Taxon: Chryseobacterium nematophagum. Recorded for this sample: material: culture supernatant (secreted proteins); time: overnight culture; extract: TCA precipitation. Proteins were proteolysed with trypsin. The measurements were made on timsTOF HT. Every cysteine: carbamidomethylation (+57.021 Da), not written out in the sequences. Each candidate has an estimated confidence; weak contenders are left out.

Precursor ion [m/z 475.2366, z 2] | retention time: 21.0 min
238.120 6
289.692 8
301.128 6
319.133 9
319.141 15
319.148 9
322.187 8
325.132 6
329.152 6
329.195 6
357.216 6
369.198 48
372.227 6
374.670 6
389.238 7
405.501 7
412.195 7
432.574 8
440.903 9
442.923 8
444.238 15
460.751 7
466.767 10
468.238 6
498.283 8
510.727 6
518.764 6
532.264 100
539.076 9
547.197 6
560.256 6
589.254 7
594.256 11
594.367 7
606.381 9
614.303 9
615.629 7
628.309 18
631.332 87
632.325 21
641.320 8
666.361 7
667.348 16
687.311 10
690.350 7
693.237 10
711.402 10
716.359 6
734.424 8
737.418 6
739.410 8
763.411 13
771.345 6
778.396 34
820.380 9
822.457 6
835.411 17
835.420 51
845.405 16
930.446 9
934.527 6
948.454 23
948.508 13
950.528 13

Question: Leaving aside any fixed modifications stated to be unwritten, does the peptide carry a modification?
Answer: Modifications to report: none.

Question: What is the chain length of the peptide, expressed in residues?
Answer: 8 amino acid residues.

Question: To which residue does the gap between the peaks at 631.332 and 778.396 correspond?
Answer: The separation is 147.064, consistent with phenylalanine (F) at residue mass 147.068.

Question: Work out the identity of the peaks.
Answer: y(3) +HGR 369.198, y(4) +Y 532.264, y(5) +V 631.332, y(6) +F 778.396, y(7) +G 835.420, b(3) +NGF 319.141, y(5)-NH3 614.303, b(3)-H2O 301.128

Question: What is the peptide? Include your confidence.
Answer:
1) NGFVYHGR [99%]

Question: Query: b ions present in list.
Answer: b3.

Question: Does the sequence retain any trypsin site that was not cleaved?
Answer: None.

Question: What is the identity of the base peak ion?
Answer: The identity of the m/z 532.264 peak is y(4): the last 4 residues (YHGR), charge 1+.

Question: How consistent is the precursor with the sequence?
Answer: With a calculated m/z of 475.2356, the error comes to +2.2 ppm.